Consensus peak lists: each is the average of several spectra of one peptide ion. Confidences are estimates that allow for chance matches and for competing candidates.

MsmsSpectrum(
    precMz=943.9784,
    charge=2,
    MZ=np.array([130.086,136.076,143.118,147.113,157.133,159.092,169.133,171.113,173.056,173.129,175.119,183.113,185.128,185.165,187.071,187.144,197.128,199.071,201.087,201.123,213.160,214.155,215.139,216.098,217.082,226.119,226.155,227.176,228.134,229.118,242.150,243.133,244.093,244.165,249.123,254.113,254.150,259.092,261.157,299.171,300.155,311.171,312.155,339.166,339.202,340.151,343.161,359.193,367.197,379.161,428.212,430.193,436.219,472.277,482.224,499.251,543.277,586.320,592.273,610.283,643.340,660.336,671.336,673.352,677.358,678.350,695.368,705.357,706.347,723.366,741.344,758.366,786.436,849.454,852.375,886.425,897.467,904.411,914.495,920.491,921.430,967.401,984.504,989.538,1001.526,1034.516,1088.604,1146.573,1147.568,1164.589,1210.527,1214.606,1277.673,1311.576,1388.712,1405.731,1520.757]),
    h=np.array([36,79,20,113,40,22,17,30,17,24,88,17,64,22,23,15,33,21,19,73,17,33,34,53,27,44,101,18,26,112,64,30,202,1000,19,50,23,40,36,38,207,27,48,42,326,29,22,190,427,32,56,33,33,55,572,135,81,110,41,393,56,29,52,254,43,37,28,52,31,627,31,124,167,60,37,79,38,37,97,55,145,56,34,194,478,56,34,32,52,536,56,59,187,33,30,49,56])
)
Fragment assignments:
* 147.11 = y1 +K
* 244.17 = y2 +P
* 359.19 = y3 +D
* 472.28 = y4 +L
* 586.32 = y5 +N
* 673.35 = y6 +S
* 786.44 = y7 +L
* 914.50 = y8 +Q
* 1001.53 = y9 +S
* 1164.59 = y10 +Y
* 1277.67 = y11 +L
* 1405.73 = y12 +Q
* 1520.76 = y13 +D
* 254.11 = b3 +Q[Gln->pyro-Glu]AA
* 367.20 = b4 +L
* 482.22 = b5 +D
* 610.28 = b6 +Q
* 723.37 = b7 +L
* 886.43 = b8 +Y
* 1214.61 = b11 +SQL
* 130.09 = y1-NH3
* 226.16 = y2-H2O
* 897.47 = y8-NH3
* 984.50 = y9-NH3
* 1146.57 = y10-H2O
* 1147.57 = y10-NH3
* 1388.71 = y12-NH3
* 592.27 = b6-H2O
* 705.36 = b7-H2O
* 706.35 = b7-NH3
* 226.12 = a3
* 339.20 = a4
* 695.37 = a7
* 157.13 = internal AL-CO
* 173.13 = internal LS-CO
* 183.11 = internal LS-H2O
* 185.13 = internal AL
* 201.12 = internal LS
* 214.16 = internal QL-CO
* 216.10 = internal SQ
* 228.13 = internal NL
* 229.12 = internal LD
* 242.15 = internal QL
* 244.09 = internal DQ
* 300.16 = internal ALD
* 343.16 = internal NLD
* 379.16 = internal YSQ
* 428.21 = internal ALDQ
* 430.19 = internal SNLD
* 136.08 = imm. Y
Candidate: Q[Gln->pyro-Glu]AALDQLYSQLSNLDPK (confident, 99%)
Modifications: cyclisation to pyroglutamate on Q1; From protein: Outer membrane protein A (ompA, P0A910); Organism: Escherichia coli; Stretches of unproven order: Q1-A3

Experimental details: The origin of the sample is Escherichia coli. Fragmentation was carried out by HCD.